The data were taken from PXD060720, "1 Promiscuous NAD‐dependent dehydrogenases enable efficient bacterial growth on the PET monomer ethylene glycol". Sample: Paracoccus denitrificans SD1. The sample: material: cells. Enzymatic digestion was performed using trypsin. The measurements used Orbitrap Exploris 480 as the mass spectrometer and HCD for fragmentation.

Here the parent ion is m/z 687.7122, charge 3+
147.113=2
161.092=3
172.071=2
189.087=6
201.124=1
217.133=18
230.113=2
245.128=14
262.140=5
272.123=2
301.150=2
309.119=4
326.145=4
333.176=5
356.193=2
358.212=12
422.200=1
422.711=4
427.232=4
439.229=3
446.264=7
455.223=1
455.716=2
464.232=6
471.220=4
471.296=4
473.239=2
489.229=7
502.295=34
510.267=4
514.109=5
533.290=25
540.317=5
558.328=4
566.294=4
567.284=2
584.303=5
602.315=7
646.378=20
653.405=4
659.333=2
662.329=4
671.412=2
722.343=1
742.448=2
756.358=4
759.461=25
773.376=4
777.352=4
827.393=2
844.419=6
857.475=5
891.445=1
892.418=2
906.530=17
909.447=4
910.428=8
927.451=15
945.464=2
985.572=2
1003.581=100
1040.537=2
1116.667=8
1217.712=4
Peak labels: 1003.581 y9; 502.295 y9++; 759.461 y7; 533.290 y5; 646.378 y6; 217.133 internal PF-CO; 906.530 y8; 927.451 b10-H2O; 245.128 internal PF; 358.212 internal LPF; 1116.667 y10; 446.264 y4; 489.229 b5; 602.315 b6; 189.087 b2; 844.419 b9; 262.140 y2; 333.176 y3; 584.303 b6-H2O; 756.358 b8-NH3; 471.296 internal LPFL; 558.328 internal PFLLS; 471.220 b5-H2O; 1217.712 y11; 773.376 b8; 161.092 a2; 272.123 b3-H2O; 172.071 internal GN; 1040.537 b11-H2O; 147.113 y1; 301.150 internal TQA; 659.333 b7; 985.572 y9-H2O; 230.113 internal TQ; 945.464 b10; 671.412 internal PFLLSL; 356.193 internal ALGN; 827.393 b9-NH3; 201.124 internal LS
Top candidate: TSTQALGNATLPFLLSLADK
Chance of being right: 99%
PTMs: none
Elemental formula: C92H153N23O30
Calculated mass: 2060.1154 Da
Precursor mass error: -0.3 ppm
Intensity explained: 82%
Cleavages seen: 16 of 19
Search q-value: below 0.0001